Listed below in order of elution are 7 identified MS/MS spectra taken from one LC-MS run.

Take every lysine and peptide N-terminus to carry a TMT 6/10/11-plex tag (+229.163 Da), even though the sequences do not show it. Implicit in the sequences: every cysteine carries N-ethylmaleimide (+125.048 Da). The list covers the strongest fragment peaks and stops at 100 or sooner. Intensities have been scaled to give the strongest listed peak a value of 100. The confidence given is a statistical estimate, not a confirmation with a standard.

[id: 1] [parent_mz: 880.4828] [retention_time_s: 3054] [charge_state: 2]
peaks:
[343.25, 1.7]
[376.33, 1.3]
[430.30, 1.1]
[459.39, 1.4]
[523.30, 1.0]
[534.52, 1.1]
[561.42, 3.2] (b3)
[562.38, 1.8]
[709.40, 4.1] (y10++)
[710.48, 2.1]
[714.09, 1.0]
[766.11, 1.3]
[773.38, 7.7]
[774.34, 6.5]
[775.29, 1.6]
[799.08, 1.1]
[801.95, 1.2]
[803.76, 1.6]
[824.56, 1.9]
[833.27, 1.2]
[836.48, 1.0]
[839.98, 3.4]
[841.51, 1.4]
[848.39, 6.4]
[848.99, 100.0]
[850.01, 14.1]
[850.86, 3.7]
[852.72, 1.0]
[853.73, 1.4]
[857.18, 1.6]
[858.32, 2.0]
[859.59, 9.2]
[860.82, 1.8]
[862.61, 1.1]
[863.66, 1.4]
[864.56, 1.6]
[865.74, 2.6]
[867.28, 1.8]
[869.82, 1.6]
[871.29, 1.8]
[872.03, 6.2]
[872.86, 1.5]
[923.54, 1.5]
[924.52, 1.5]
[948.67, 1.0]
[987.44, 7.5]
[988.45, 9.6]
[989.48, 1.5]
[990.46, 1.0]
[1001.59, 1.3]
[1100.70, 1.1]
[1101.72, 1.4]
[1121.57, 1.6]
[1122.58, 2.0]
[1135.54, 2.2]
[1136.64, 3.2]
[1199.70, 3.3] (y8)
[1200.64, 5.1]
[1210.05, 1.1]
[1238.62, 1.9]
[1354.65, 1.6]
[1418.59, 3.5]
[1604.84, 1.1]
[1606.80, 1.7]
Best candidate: ISMPDVDLHM[+15.9949]K
Probability correct: 0.90
PTMs: oxidation on M10
Matched intensity: 4%
Protein: AHNAK nucleoprotein (Ahnak, E9Q616)
Organism: Mus musculus

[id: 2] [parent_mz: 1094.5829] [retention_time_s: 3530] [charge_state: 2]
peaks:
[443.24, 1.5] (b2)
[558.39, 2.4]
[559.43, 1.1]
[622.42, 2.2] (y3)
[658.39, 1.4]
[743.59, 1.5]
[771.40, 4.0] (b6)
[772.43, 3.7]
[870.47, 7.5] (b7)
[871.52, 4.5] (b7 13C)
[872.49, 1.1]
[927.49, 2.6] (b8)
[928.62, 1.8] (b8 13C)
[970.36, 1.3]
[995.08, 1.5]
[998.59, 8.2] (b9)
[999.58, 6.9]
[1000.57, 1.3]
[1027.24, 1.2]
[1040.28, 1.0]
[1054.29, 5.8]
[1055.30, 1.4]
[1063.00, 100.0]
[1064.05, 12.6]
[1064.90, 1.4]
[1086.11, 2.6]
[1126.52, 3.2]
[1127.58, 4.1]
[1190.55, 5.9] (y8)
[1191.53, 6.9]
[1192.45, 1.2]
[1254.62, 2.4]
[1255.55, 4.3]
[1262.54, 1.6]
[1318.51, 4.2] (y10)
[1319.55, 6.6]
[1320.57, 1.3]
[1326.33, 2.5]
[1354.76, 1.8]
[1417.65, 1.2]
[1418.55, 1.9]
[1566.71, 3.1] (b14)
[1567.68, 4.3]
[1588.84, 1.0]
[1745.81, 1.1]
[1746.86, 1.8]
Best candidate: NVGTGLVGAPACGDVM[+15.9949]K
Probability correct: 0.90
PTMs: oxidation on M16
Matched intensity: 19%
Protein: Iron-sulfur cluster assembly enzyme ISCU (Iscu, Q9D7P6)
Organism: Mus musculus

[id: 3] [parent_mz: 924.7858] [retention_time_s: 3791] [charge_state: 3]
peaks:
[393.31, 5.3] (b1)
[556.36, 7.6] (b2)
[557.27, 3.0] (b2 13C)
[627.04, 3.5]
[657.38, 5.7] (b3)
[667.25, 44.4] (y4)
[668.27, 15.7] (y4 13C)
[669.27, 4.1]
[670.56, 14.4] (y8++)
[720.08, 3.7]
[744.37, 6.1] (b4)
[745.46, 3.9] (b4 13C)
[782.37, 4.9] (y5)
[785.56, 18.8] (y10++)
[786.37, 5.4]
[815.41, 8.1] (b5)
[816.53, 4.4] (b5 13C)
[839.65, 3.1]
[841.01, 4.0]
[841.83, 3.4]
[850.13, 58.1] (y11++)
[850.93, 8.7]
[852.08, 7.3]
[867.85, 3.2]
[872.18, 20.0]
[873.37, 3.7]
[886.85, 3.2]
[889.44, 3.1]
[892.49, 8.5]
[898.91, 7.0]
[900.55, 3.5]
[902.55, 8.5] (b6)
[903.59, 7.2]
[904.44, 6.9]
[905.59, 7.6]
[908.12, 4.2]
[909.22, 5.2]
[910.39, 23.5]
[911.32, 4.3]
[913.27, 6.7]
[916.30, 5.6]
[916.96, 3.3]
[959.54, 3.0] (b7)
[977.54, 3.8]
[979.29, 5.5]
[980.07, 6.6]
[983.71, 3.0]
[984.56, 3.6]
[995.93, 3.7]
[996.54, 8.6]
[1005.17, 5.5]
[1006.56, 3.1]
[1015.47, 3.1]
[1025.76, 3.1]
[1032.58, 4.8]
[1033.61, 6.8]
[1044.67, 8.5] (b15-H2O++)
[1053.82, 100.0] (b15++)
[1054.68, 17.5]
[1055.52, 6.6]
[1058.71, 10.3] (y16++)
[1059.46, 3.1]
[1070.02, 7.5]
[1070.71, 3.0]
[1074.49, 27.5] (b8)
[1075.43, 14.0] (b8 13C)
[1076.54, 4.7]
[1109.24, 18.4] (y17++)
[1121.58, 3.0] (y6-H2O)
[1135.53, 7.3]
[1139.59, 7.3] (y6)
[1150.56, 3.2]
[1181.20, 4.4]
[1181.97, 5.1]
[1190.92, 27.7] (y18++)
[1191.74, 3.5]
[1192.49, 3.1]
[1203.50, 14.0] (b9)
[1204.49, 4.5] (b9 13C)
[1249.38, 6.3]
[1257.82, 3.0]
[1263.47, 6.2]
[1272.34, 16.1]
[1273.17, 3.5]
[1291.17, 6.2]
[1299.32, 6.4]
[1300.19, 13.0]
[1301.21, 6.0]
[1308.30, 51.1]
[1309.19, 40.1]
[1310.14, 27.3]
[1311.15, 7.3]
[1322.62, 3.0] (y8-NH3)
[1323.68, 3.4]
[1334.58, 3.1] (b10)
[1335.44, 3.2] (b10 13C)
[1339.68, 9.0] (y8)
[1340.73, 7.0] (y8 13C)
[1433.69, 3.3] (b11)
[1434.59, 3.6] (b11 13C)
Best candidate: YYTSASGDEMVSLKDYCTR
Probability correct: 0.99
PTMs: only the fixed ones
Matched intensity: 49%
Protein: Heat shock protein HSP 90-alpha (Hsp90aa1, P07901)
Organism: Mus musculus

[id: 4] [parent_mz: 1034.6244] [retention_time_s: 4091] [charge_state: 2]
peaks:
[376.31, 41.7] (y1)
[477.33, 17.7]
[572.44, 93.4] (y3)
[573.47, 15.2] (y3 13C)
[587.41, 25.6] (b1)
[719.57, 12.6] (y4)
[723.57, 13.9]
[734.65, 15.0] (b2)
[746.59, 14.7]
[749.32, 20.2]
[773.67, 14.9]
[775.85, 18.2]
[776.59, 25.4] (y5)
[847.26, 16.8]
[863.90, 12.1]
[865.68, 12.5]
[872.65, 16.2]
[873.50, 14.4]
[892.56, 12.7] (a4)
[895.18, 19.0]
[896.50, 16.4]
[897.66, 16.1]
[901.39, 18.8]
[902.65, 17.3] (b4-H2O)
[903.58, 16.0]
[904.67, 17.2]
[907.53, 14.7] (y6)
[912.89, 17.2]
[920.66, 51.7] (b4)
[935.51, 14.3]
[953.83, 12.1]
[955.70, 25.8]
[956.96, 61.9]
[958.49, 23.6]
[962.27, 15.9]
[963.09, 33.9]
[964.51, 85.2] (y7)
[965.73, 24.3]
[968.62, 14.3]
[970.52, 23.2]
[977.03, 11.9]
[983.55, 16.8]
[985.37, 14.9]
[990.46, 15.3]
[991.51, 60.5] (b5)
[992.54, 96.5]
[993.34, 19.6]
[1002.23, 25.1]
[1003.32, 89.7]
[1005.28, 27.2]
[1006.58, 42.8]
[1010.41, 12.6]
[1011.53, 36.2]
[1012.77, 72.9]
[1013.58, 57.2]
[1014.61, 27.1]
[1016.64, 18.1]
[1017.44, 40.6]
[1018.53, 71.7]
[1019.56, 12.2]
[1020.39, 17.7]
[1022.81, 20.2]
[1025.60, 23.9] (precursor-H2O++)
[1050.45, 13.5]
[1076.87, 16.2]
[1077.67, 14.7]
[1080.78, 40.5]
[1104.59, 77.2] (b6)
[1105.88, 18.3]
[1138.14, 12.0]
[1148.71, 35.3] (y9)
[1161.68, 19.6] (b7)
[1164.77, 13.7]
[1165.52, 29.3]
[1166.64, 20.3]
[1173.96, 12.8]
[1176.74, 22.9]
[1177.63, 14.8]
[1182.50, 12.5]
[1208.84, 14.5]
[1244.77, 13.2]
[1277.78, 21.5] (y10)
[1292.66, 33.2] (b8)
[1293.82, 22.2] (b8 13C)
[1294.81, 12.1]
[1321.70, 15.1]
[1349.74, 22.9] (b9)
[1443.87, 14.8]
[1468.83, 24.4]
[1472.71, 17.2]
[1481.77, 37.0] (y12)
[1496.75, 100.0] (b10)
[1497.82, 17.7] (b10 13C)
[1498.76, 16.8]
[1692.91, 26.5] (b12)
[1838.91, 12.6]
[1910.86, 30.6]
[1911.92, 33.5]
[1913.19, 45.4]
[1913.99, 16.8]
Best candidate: KFGEAIGMGFPVK
Probability correct: 0.99
PTMs: only the fixed ones
Matched intensity: 34%
Protein: General transcription factor II-I (Gtf2i, Q9ESZ8)
Organism: Mus musculus

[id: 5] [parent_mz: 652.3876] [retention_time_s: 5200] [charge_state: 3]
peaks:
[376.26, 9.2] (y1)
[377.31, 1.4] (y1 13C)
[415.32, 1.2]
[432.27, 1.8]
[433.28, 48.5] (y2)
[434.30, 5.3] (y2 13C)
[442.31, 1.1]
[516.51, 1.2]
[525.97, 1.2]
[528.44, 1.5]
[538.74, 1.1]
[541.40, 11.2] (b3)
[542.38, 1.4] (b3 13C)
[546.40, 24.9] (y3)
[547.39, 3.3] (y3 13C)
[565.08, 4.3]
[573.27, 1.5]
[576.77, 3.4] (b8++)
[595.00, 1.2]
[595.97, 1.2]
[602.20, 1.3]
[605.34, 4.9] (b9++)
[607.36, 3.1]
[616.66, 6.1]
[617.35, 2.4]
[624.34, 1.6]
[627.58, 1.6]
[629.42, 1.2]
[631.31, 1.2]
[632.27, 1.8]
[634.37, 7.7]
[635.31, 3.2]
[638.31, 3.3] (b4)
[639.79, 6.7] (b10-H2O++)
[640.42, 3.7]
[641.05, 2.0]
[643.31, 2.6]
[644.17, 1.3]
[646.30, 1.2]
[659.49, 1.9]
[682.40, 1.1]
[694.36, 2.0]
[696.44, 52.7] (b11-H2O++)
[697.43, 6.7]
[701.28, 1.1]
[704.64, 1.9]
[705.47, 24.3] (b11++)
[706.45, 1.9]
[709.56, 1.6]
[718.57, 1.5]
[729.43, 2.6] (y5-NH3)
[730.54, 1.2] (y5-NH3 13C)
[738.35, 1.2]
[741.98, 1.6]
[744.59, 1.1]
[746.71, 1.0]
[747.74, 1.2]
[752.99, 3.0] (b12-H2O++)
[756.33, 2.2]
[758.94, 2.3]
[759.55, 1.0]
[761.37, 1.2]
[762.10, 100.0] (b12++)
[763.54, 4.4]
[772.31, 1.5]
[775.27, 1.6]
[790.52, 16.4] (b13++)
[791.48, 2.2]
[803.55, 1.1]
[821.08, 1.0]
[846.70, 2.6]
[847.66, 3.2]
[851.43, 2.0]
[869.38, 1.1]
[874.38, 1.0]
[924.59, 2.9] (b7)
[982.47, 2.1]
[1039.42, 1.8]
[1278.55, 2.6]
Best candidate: LVVPASQCGSLIGK
Probability correct: 0.99
PTMs: only the fixed ones
Matched intensity: 73%

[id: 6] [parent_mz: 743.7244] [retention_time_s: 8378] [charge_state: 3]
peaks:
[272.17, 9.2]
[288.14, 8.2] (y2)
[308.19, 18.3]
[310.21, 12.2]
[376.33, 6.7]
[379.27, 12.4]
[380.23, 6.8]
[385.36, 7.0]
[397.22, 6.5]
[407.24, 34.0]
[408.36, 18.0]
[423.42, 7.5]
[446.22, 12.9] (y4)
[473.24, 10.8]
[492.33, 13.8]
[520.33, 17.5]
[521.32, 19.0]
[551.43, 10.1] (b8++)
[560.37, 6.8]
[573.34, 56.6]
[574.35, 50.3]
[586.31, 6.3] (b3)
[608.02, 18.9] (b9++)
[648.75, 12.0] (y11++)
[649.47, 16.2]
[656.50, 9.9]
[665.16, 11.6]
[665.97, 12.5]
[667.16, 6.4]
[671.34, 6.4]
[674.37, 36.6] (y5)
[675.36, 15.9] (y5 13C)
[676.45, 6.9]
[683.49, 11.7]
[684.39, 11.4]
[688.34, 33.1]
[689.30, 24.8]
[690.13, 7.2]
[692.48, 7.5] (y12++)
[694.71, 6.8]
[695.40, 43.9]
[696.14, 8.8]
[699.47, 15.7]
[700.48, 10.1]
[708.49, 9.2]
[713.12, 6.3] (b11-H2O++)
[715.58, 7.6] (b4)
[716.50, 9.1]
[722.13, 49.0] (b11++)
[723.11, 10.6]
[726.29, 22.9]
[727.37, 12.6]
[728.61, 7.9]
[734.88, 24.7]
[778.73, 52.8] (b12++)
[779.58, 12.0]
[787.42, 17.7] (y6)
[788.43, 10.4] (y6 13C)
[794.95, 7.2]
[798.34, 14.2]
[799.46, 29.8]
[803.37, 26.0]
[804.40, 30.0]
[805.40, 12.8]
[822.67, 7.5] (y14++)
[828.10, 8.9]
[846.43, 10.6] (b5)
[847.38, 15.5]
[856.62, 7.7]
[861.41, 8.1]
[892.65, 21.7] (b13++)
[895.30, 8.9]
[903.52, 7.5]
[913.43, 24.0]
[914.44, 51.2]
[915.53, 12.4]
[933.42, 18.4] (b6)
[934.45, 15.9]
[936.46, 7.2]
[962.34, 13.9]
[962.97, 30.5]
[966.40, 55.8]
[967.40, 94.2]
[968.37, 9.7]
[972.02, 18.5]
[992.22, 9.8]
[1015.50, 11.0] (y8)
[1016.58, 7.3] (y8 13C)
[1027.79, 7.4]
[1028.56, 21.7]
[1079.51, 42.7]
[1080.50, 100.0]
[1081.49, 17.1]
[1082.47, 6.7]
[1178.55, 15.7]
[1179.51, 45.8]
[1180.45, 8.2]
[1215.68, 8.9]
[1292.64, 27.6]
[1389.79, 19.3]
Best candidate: QVEEMSPALDLLCSAIR
Probability correct: 0.90
PTMs: only the fixed ones
Matched intensity: 19%
Protein: Spatacsin (Spg11, Q3UHA3)
Organism: Mus musculus

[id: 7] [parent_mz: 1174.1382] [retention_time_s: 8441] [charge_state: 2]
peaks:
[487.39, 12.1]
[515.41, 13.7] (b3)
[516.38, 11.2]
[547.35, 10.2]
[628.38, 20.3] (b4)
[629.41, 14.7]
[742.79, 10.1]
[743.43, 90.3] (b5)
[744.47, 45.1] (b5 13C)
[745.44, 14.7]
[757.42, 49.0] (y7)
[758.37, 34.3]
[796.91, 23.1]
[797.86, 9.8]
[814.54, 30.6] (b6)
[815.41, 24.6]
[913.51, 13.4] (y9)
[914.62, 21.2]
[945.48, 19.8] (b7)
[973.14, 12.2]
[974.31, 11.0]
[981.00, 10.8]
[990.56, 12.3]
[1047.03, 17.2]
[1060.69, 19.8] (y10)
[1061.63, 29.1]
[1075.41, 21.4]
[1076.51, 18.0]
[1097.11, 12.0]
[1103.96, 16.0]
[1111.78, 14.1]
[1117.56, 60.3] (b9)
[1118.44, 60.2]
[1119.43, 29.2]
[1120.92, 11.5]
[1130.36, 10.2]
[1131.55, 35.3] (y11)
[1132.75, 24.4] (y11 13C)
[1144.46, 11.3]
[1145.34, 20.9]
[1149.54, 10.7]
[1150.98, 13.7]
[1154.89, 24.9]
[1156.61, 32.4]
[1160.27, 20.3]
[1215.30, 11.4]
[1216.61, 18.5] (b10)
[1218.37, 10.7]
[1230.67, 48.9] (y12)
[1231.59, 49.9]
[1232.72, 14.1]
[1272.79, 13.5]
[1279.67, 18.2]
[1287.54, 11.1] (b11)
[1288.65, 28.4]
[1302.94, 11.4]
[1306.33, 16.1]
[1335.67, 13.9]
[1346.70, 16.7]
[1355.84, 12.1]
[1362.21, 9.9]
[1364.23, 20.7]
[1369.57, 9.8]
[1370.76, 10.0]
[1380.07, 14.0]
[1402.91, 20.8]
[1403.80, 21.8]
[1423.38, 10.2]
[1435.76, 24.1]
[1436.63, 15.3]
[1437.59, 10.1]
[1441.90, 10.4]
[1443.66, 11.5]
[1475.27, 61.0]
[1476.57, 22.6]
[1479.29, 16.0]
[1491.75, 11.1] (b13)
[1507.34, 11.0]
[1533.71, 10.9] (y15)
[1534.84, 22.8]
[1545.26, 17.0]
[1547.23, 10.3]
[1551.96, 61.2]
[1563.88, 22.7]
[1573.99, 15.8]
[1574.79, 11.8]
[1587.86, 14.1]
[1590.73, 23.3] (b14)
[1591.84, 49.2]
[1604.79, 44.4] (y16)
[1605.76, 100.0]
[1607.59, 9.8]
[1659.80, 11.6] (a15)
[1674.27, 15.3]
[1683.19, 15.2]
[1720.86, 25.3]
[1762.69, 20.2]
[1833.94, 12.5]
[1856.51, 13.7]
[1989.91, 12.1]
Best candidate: EGVLDAMGDVAFGVPSVIVSR
Probability correct: 0.99
PTMs: only the fixed ones
Matched intensity: 28%
Protein: Carboxylesterase 1F (Ces1f, Q91WU0)
Organism: Mus musculus

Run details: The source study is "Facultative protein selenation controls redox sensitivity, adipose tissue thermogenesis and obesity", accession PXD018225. In terms of species, the sample is from Mus musculus. Peptides were produced with trypsin as the protease. Instrument: LTQ Orbitrap Velos; fragmentation: CID. MS2 resolution: low (0.5 m/z tolerance).